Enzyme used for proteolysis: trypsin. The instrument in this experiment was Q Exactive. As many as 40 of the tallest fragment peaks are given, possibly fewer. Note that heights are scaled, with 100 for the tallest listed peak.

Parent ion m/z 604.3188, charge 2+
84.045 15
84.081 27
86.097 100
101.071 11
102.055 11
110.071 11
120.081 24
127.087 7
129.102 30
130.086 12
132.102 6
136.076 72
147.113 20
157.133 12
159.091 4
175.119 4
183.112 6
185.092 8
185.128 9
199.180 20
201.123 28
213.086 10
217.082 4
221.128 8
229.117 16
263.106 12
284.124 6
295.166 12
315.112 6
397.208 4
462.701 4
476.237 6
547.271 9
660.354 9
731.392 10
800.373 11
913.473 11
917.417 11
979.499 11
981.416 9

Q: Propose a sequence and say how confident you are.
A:
- VETFALAEEAK - 90%

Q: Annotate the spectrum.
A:
* 84.045 = E-18 immonium
* 84.081 = K-17 immonium
* 86.097 = L/I immonium
* 102.055 = E immonium
* 120.081 = F immonium
* 129.102 = y1-18
* 130.086 = y1-17
* 147.113 = y1
* 157.133 = internal AL-28
* 185.128 = internal AL
* 201.123 = a2
* 229.117 = b2
* 476.237 = y4
* 547.271 = y5
* 660.354 = y6
* 731.392 = y7
* 979.499 = y9